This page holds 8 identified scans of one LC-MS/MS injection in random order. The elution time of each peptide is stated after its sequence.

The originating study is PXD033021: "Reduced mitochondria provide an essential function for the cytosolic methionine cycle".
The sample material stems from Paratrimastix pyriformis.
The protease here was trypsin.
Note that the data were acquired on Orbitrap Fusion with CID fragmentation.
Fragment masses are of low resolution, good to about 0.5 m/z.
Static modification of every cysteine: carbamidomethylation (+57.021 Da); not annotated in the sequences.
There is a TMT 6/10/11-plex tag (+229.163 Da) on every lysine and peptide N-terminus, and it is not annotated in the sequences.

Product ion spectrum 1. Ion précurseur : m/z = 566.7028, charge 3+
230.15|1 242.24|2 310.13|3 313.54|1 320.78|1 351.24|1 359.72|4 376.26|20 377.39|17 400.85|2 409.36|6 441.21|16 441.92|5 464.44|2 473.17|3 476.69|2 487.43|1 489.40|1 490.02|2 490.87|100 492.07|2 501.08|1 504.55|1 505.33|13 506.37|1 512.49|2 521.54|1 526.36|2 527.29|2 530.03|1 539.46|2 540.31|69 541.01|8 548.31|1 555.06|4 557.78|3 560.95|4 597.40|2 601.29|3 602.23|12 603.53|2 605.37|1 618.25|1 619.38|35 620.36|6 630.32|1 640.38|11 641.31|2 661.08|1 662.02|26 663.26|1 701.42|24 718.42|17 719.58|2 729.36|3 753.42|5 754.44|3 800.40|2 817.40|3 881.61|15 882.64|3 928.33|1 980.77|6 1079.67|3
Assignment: LLALLQVVNEK (99%)
Peaks accounted for:
230.15|1 [?] 242.24|2 [?] 310.13|3 [y3++] 313.54|1 [?] 320.78|1 [?] 351.24|1 [?] 359.72|4 [y4++] 376.26|20 [y1+] 377.39|17 [?] 400.85|2 [?] 409.36|6 [y5++] 441.21|16 [b6++] 441.92|5 [?] 464.44|2 [?] 473.17|3 [y6++] 476.69|2 [?] 487.43|1 [?] 489.40|1 [?] 490.02|2 [?] 490.87|100 [b7++] 492.07|2 [?] 501.08|1 [?] 504.55|1 [?] 505.33|13 [y2+] 506.37|1 [y2+ 13C] 512.49|2 [?] 521.54|1 [?] 526.36|2 [?] 527.29|2 [b3+] 530.03|1 [?] 539.46|2 [?] 540.31|69 [b8++] 541.01|8 [?] 548.31|1 [?] 555.06|4 [?] 557.78|3 [?] 560.95|4 [?] 597.40|2 [?] 601.29|3 [y3-H2O+] 602.23|12 [?] 603.53|2 [?] 605.37|1 [?] 618.25|1 [?] 619.38|35 [y3+] 620.36|6 [y3+ 13C] 630.32|1 [?] 640.38|11 [b4+] 641.31|2 [b4+ 13C] 661.08|1 [?] 662.02|26 [b10++] 663.26|1 [?] 701.42|24 [y4-NH3+] 718.42|17 [y4+] 719.58|2 [y4+ 13C] 729.36|3 [?] 753.42|5 [b5+] 754.44|3 [b5+ 13C] 800.40|2 [?] 817.40|3 [y5+] 881.61|15 [b6+] 882.64|3 [b6+ 13C] 928.33|1 [?] 980.77|6 [b7+] 1079.67|3 [b8+]
Elution time: 159.2 minutes

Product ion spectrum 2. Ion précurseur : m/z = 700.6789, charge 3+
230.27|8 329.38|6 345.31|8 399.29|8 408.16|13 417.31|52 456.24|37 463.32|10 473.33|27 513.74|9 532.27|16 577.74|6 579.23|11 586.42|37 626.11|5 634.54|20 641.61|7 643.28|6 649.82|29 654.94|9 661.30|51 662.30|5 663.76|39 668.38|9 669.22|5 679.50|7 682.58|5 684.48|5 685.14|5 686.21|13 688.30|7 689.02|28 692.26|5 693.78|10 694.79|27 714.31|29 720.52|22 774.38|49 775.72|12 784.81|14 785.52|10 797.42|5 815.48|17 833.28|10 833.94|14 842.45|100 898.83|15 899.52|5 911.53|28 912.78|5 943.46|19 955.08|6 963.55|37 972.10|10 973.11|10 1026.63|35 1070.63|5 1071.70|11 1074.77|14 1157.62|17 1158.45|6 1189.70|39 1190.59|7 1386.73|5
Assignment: DQLQTQMDHLEDLER (99%)
Peaks accounted for:
230.27|8 [?] 329.38|6 [?] 345.31|8 [b1+] 399.29|8 [y3-H2O+] 408.16|13 [?] 417.31|52 [y3+] 456.24|37 [y7++] 463.32|10 [?] 473.33|27 [b2+] 513.74|9 [y8++] 532.27|16 [y4+] 577.74|6 [?] 579.23|11 [y9++] 586.42|37 [b3+] 626.11|5 [?] 634.54|20 [y10-H2O++] 641.61|7 [?] 643.28|6 [?] 649.82|29 [?] 654.94|9 [b9-H2O++] 661.30|51 [y5+] 662.30|5 [y5+ 13C] 663.76|39 [b9++] 668.38|9 [?] 669.22|5 [?] 679.50|7 [?] 682.58|5 [?] 684.48|5 [?] 685.14|5 [?] 686.21|13 [?] 688.30|7 [?] 689.02|28 [?] 692.26|5 [?] 693.78|10 [y11++] 694.79|27 [prec-H2O+++] 714.31|29 [b4+] 720.52|22 [b10++] 774.38|49 [y6+] 775.72|12 [?] 784.81|14 [b11++] 785.52|10 [?] 797.42|5 [b5-H2O+] 815.48|17 [b5+] 833.28|10 [?] 833.94|14 [?] 842.45|100 [b12++] 898.83|15 [b13++] 899.52|5 [?] 911.53|28 [y7+] 912.78|5 [?] 943.46|19 [b6+] 955.08|6 [?] 963.55|37 [b14++] 972.10|10 [?] 973.11|10 [?] 1026.63|35 [y8+] 1070.63|5 [?] 1071.70|11 [?] 1074.77|14 [b7+] 1157.62|17 [y9+] 1158.45|6 [y9+ 13C] 1189.70|39 [b8+] 1190.59|7 [b8+ 13C] 1386.73|5 [y11+]
Elution time: 99.1 minutes

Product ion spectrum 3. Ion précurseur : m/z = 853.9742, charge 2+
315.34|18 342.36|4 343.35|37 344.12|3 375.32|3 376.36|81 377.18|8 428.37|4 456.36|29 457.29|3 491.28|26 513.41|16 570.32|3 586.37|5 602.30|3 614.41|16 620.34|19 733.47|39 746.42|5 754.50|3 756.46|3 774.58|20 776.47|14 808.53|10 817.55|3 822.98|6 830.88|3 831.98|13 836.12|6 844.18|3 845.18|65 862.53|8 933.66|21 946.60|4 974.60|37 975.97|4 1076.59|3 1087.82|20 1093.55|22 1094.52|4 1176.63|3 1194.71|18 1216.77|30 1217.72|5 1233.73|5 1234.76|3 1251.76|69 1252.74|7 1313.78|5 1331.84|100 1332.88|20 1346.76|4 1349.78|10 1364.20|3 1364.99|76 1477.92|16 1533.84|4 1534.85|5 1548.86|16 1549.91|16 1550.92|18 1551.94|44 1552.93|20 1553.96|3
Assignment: ILGTCAELEDK (99%)
Peaks accounted for:
315.34|18 [a1+] 342.36|4 [?] 343.35|37 [b1+] 344.12|3 [?] 375.32|3 [?] 376.36|81 [y1+] 377.18|8 [y1+ 13C] 428.37|4 [a2+] 456.36|29 [b2+] 457.29|3 [b2+ 13C] 491.28|26 [y2+] 513.41|16 [b3+] 570.32|3 [?] 586.37|5 [a4+] 602.30|3 [y3-H2O+] 614.41|16 [b4+] 620.34|19 [y3+] 733.47|39 [y4+] 746.42|5 [?] 754.50|3 [?] 756.46|3 [b5-H2O+] 774.58|20 [b5+] 776.47|14 [?] 808.53|10 [?] 817.55|3 [a6+] 822.98|6 [?] 830.88|3 [?] 831.98|13 [?] 836.12|6 [?] 844.18|3 [?] 845.18|65 [prec-H2O++] 862.53|8 [y5+] 933.66|21 [y6+] 946.60|4 [a7+] 974.60|37 [b7+] 975.97|4 [?] 1076.59|3 [y7-NH3+] 1087.82|20 [b8+] 1093.55|22 [y7+] 1094.52|4 [y7+ 13C] 1176.63|3 [y8-H2O+] 1194.71|18 [y8+] 1216.77|30 [b9+] 1217.72|5 [b9+ 13C] 1233.73|5 [y9-H2O+] 1234.76|3 [?] 1251.76|69 [y9+] 1252.74|7 [y9+ 13C] 1313.78|5 [b10-H2O+] 1331.84|100 [b10+] 1332.88|20 [b10+ 13C] 1346.76|4 [y10-H2O+] 1349.78|10 [?] 1364.20|3 [?] 1364.99|76 [y10+] 1477.92|16 [?] 1533.84|4 [?] 1534.85|5 [?] 1548.86|16 [?] 1549.91|16 [?] 1550.92|18 [?] 1551.94|44 [?] 1552.93|20 [?] 1553.96|3 [?]
Elution time: 102.3 minutes

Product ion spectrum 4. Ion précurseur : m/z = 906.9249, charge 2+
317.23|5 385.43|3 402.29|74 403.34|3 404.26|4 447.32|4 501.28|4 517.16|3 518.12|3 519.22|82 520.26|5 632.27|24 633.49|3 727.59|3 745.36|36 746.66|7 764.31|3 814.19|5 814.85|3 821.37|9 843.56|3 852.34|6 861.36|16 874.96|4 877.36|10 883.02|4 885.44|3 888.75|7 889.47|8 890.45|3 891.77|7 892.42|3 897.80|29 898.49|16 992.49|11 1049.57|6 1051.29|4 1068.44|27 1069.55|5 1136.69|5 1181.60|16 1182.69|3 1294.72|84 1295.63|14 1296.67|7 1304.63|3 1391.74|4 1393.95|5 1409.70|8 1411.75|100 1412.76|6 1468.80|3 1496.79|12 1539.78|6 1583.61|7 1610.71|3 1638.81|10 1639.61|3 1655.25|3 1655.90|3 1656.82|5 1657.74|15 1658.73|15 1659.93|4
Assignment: SSDLLCSGSCDGAVR (99%)
Peaks accounted for:
317.23|5 [b1+] 385.43|3 [?] 402.29|74 [y4+] 403.34|3 [y4+ 13C] 404.26|4 [b2+] 447.32|4 [?] 501.28|4 [b3-H2O+] 517.16|3 [?] 518.12|3 [?] 519.22|82 [b3+] 520.26|5 [b3+ 13C] 632.27|24 [b4+] 633.49|3 [?] 727.59|3 [b5-H2O+] 745.36|36 [b5+] 746.66|7 [?] 764.31|3 [y7+] 814.19|5 [?] 814.85|3 [?] 821.37|9 [y8+] 843.56|3 [?] 852.34|6 [?] 861.36|16 [?] 874.96|4 [?] 877.36|10 [?] 883.02|4 [?] 885.44|3 [?] 888.75|7 [?] 889.47|8 [?] 890.45|3 [?] 891.77|7 [?] 892.42|3 [?] 897.80|29 [prec-H2O++] 898.49|16 [?] 992.49|11 [b7+] 1049.57|6 [b8+] 1051.29|4 [?] 1068.44|27 [y10+] 1069.55|5 [y10+ 13C] 1136.69|5 [b9+] 1181.60|16 [y11+] 1182.69|3 [y11+ 13C] 1294.72|84 [y12+] 1295.63|14 [y12+ 13C] 1296.67|7 [b10+] 1304.63|3 [?] 1391.74|4 [y13-H2O+] 1393.95|5 [?] 1409.70|8 [y13+] 1411.75|100 [b11+] 1412.76|6 [b11+ 13C] 1468.80|3 [b12+] 1496.79|12 [y14+] 1539.78|6 [b13+] 1583.61|7 [?] 1610.71|3 [?] 1638.81|10 [b14+] 1639.61|3 [b14+ 13C] 1655.25|3 [?] 1655.90|3 [?] 1656.82|5 [?] 1657.74|15 [?] 1658.73|15 [?] 1659.93|4 [?]
Elution time: 74.9 minutes

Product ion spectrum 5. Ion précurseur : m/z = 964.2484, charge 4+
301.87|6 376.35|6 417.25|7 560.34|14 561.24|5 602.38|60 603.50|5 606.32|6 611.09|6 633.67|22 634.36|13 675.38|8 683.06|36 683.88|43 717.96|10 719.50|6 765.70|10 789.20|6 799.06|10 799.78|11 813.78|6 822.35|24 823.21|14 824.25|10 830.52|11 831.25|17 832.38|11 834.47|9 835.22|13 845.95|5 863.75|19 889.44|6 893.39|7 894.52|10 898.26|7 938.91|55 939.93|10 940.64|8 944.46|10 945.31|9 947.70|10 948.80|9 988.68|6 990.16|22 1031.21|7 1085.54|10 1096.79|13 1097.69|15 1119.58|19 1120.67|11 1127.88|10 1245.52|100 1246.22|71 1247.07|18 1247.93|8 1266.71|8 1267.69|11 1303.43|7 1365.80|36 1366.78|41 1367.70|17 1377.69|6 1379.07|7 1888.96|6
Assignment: TQM(ox)LIDDGFVPSINVPSIYEVYAYAGYPEK (99%)
Peaks accounted for:
301.87|6 [y3++] 376.35|6 [y1+] 417.25|7 [?] 560.34|14 [b8++] 561.24|5 [?] 602.38|60 [y3+] 603.50|5 [y3+ 13C] 606.32|6 [b3+] 611.09|6 [?] 633.67|22 [?] 634.36|13 [?] 675.38|8 [?] 683.06|36 [?] 683.88|43 [?] 717.96|10 [?] 719.50|6 [b4+] 765.70|10 [y4+] 789.20|6 [?] 799.06|10 [?] 799.78|11 [?] 813.78|6 [?] 822.35|24 [y5+] 823.21|14 [y5+ 13C] 824.25|10 [?] 830.52|11 [?] 831.25|17 [?] 832.38|11 [?] 834.47|9 [?] 835.22|13 [?] 845.95|5 [?] 863.75|19 [?] 889.44|6 [?] 893.39|7 [y6+] 894.52|10 [?] 898.26|7 [y13++] 938.91|55 [b15++] 939.93|10 [?] 940.64|8 [?] 944.46|10 [?] 945.31|9 [?] 947.70|10 [b6+] 948.80|9 [?] 988.68|6 [?] 990.16|22 [y15++] 1031.21|7 [?] 1085.54|10 [?] 1096.79|13 [y17++] 1097.69|15 [?] 1119.58|19 [b8+] 1120.67|11 [b8+ 13C] 1127.88|10 [?] 1245.52|100 [y20++] 1246.22|71 [?] 1247.07|18 [?] 1247.93|8 [?] 1266.71|8 [b9+] 1267.69|11 [?] 1303.43|7 [?] 1365.80|36 [b10+] 1366.78|41 [?] 1367.70|17 [?] 1377.69|6 [?] 1379.07|7 [?] 1888.96|6 [?]
Elution time: 174.3 minutes

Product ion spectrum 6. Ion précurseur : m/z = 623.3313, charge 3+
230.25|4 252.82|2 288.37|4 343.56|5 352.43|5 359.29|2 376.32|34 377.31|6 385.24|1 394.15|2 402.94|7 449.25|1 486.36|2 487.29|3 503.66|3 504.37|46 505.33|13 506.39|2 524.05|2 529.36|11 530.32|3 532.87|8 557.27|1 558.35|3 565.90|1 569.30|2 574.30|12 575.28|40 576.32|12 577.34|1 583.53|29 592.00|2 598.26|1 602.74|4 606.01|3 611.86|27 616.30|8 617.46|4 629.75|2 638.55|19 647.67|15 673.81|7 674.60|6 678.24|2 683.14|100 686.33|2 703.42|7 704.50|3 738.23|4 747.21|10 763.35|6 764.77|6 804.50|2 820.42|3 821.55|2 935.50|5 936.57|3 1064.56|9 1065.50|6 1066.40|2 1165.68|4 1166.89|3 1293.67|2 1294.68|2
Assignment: EGLSFGDETQAQK (99%)
Peaks accounted for:
230.25|4 [?] 252.82|2 [y2++] 288.37|4 [y3++] 343.56|5 [?] 352.43|5 [y4++] 359.29|2 [?] 376.32|34 [y1+] 377.31|6 [y1+ 13C] 385.24|1 [?] 394.15|2 [?] 402.94|7 [y5++] 449.25|1 [?] 486.36|2 [?] 487.29|3 [y2-NH3+] 503.66|3 [?] 504.37|46 [y2+] 505.33|13 [y2+ 13C] 506.39|2 [?] 524.05|2 [?] 529.36|11 [b3+] 530.32|3 [b3+ 13C] 532.87|8 [b8++] 557.27|1 [?] 558.35|3 [y3-NH3+] 565.90|1 [?] 569.30|2 [?] 574.30|12 [b9-H2O++] 575.28|40 [y3+] 576.32|12 [y3+ 13C] 577.34|1 [?] 583.53|29 [b9++] 592.00|2 [?] 598.26|1 [?] 602.74|4 [?] 606.01|3 [?] 611.86|27 [?] 616.30|8 [b4+] 617.46|4 [b4+ 13C] 629.75|2 [?] 638.55|19 [b10-H2O++] 647.67|15 [b10++] 673.81|7 [b11-H2O++] 674.60|6 [?] 678.24|2 [?] 683.14|100 [b11++] 686.33|2 [?] 703.42|7 [y4+] 704.50|3 [y4+ 13C] 738.23|4 [?] 747.21|10 [b12++] 763.35|6 [b5+] 764.77|6 [?] 804.50|2 [y5+] 820.42|3 [b6+] 821.55|2 [b6+ 13C] 935.50|5 [b7+] 936.57|3 [b7+ 13C] 1064.56|9 [b8+] 1065.50|6 [b8+ 13C] 1066.40|2 [?] 1165.68|4 [b9+] 1166.89|3 [?] 1293.67|2 [b10+] 1294.68|2 [?]
Elution time: 86.9 minutes

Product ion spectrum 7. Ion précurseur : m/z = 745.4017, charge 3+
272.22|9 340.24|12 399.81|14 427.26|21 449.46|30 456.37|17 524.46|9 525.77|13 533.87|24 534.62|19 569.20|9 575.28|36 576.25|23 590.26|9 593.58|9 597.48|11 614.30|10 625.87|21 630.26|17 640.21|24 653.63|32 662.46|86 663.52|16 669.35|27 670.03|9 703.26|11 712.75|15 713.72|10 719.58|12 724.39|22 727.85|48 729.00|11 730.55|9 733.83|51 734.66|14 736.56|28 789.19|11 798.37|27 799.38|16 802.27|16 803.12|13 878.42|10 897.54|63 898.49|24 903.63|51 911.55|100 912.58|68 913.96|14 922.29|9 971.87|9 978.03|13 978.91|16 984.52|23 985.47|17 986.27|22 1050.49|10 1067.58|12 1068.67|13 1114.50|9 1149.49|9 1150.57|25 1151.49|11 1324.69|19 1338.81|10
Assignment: TMPAPALPLESPCPPTVAR (99%)
Peaks accounted for:
272.22|9 [y5++] 340.24|12 [?] 399.81|14 [?] 427.26|21 [?] 449.46|30 [y8++] 456.37|17 [?] 524.46|9 [?] 525.77|13 [?] 533.87|24 [?] 534.62|19 [?] 569.20|9 [?] 575.28|36 [?] 576.25|23 [?] 590.26|9 [?] 593.58|9 [?] 597.48|11 [?] 614.30|10 [y11++] 625.87|21 [b10++] 630.26|17 [b4+] 640.21|24 [y6+] 653.63|32 [?] 662.46|86 [y12++] 663.52|16 [?] 669.35|27 [b11++] 670.03|9 [?] 703.26|11 [?] 712.75|15 [?] 713.72|10 [?] 719.58|12 [?] 724.39|22 [?] 727.85|48 [?] 729.00|11 [?] 730.55|9 [?] 733.83|51 [?] 734.66|14 [?] 736.56|28 [?] 789.19|11 [?] 798.37|27 [b6+] 799.38|16 [b6+ 13C] 802.27|16 [?] 803.12|13 [?] 878.42|10 [?] 897.54|63 [y8+] 898.49|24 [y8+ 13C] 903.63|51 [?] 911.55|100 [b7+] 912.58|68 [b7+ 13C] 913.96|14 [?] 922.29|9 [?] 971.87|9 [?] 978.03|13 [?] 978.91|16 [?] 984.52|23 [y9+] 985.47|17 [y9+ 13C] 986.27|22 [b17-H2O++] 1050.49|10 [?] 1067.58|12 [?] 1068.67|13 [?] 1114.50|9 [?] 1149.49|9 [?] 1150.57|25 [?] 1151.49|11 [?] 1324.69|19 [?] 1338.81|10 [?]
Elution time: 120.8 minutes

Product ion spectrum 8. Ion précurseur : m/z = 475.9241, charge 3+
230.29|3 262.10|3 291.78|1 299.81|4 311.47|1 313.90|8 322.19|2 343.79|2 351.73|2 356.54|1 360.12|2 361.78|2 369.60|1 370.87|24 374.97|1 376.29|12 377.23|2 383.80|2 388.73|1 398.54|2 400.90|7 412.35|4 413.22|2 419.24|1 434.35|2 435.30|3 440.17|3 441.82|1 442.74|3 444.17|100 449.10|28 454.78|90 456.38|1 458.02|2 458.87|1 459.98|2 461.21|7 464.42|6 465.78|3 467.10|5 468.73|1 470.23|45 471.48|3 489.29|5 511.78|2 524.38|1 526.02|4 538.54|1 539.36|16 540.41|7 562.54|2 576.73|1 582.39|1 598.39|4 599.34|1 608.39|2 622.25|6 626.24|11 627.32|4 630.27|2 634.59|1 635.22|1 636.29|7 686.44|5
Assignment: TGTHNM(ox)YK (99%)
Peaks accounted for:
230.29|3 [?] 262.10|3 [?] 291.78|1 [?] 299.81|4 [?] 311.47|1 [?] 313.90|8 [b4++] 322.19|2 [?] 343.79|2 [?] 351.73|2 [?] 356.54|1 [?] 360.12|2 [?] 361.78|2 [?] 369.60|1 [?] 370.87|24 [b5++] 374.97|1 [?] 376.29|12 [y1+] 377.23|2 [y1+ 13C] 383.80|2 [?] 388.73|1 [?] 398.54|2 [?] 400.90|7 [y4++] 412.35|4 [?] 413.22|2 [?] 419.24|1 [?] 434.35|2 [?] 435.30|3 [?] 440.17|3 [?] 441.82|1 [?] 442.74|3 [?] 444.17|100 [b6++] 449.10|28 [?] 454.78|90 [?] 456.38|1 [?] 458.02|2 [?] 458.87|1 [?] 459.98|2 [?] 461.21|7 [?] 464.42|6 [?] 465.78|3 [?] 467.10|5 [?] 468.73|1 [?] 470.23|45 [prec-H2O+++] 471.48|3 [?] 489.29|5 [b3+] 511.78|2 [?] 524.38|1 [?] 526.02|4 [?] 538.54|1 [?] 539.36|16 [y2+] 540.41|7 [y2+ 13C] 562.54|2 [?] 576.73|1 [?] 582.39|1 [?] 598.39|4 [?] 599.34|1 [?] 608.39|2 [?] 622.25|6 [?] 626.24|11 [b4+] 627.32|4 [b4+ 13C] 630.27|2 [?] 634.59|1 [?] 635.22|1 [?] 636.29|7 [?] 686.44|5 [y3+]
Elution time: 38.1 minutes